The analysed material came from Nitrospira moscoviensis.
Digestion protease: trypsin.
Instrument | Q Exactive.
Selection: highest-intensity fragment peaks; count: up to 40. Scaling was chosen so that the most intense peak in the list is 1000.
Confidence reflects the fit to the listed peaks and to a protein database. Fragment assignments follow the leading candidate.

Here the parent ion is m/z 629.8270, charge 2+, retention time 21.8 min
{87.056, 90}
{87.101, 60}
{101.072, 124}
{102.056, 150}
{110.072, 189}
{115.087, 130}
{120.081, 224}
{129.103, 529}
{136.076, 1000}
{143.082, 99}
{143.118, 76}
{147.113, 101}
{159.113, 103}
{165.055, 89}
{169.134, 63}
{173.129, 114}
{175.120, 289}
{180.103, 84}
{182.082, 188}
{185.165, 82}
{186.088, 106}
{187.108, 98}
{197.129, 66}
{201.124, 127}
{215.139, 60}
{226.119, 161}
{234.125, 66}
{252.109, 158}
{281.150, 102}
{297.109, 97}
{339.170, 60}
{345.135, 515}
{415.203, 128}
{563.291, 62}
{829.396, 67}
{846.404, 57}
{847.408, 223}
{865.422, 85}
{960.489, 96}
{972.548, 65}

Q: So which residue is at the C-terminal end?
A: That is tyrosine (Y).

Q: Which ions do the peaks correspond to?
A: {"136.076": "immonium Y", "847.408": "b8-18", "110.072": "immonium H", "182.082": "y1", "252.109": "b2", "281.150": "y2", "960.489": "b9-18", "87.056": "a1", "865.422": "b8", "563.291": "b5", "339.170": "b6^2+"}

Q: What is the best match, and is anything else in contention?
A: NHPTINTSLVY
Confidence in the match: 99%

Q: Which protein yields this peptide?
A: ATP citrate lyase, alpha subunit (aclA, A0A0K2G940), residues 75 to 85.

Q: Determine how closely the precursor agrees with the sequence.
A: The m/z should be 629.8250 in theory, so the error is +3.3 ppm.

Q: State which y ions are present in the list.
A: y1 and y2.

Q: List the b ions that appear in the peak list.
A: b2, b5, b6 and b8.